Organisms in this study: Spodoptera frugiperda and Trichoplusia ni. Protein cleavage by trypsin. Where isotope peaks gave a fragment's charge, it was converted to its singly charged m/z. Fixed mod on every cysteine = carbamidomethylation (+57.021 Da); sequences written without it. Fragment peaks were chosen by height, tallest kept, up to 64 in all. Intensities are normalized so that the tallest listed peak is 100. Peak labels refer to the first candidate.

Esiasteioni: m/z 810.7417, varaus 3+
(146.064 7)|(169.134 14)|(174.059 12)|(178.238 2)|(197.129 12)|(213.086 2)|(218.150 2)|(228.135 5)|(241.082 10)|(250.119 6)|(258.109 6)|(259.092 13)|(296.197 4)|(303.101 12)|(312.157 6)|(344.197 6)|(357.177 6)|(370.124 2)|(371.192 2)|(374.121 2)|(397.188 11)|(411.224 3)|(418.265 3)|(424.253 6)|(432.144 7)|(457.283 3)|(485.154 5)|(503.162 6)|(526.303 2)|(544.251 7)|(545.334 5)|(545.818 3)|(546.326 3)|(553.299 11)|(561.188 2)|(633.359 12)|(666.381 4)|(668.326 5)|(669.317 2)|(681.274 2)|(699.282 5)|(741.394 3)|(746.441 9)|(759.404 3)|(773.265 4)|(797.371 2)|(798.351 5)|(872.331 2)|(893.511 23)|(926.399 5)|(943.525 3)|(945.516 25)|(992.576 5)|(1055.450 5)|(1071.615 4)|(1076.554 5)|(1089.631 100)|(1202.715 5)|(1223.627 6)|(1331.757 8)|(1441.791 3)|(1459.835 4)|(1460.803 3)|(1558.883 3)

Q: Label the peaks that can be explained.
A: y2 +AK (218.15), y4 +SL (418.27), y5 +Q (546.33), y6 +S (633.36), y7 +L (746.44), y8 +F (893.51), y9 +V (992.58), y10 +P (1089.63), y11 +I (1202.72), y12 +E (1331.76), y12^2 (666.38), y14 +VQ (1558.88), b1 +[Acetyl]-M (174.06), b2 +E (303.10), b3 +E (432.14), b4 +E (561.19), b6 +DP (773.27), b7 +V (872.33), y10-H2O (1071.62), a1 (146.06), internal PV-CO (169.13), internal PV (197.13), internal DP (213.09), internal VQ (228.14), internal EE-H2O (241.08), internal QE (258.11), internal EE (259.09), internal PVV (296.20), internal DPV (312.16), internal PVF (344.20), internal VQE (357.18), internal QEI (371.19), internal EED (374.12), internal DPVV (411.22), internal PVVQ (424.25), internal IPVF (457.28), internal EEED (503.16), internal PVVQE (553.30)

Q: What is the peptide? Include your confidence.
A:
1) [Acetyl]-MEEEDPVVQEIPVFLSQSLAK, probability 99%

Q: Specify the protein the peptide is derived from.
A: DNA-directed RNA polymerase III subunit RPC5 (LOC113494687, A0A7E5VL33, Trichoplusia ni), residues 1 to 21.